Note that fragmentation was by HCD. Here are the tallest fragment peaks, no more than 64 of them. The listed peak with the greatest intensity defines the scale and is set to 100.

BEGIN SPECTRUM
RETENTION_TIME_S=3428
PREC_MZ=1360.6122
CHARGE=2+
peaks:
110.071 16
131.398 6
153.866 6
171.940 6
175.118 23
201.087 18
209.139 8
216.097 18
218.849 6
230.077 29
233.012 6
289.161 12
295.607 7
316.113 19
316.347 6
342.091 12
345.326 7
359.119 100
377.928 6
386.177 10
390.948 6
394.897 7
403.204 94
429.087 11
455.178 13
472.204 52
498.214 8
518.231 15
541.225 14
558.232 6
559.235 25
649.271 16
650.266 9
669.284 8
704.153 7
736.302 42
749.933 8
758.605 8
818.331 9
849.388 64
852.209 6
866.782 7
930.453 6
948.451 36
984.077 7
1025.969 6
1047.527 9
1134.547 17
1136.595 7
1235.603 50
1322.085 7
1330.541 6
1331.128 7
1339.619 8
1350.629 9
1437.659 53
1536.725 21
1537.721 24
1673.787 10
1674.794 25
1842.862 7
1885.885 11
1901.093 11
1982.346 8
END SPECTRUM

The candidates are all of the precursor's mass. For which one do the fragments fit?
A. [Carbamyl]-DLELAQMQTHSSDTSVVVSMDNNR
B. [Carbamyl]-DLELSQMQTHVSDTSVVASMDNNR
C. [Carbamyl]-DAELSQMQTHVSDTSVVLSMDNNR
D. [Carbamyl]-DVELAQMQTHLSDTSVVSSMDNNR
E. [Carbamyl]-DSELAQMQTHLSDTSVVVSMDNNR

C

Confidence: 99%
Fragment assignments:
175.118: y1
289.161: y2
403.204: y3
518.231: y4
649.271: y5
736.302: y6
849.388: y7
948.451: y8
1047.527: y9
1134.547: y10
1235.603: y11
1350.629: y12
1437.659: y13
1536.725: y14
1673.787: y15
230.077: b2
359.119: b3
472.204: b4
559.235: b5
818.331: b7
386.177: y3-NH3
541.225: b5-H2O
669.284: b6-H2O
201.087: internal-AE
216.097: internal-SQ
498.214: internal-MQTH
110.071: Imm-H
1537.721: y14 isotope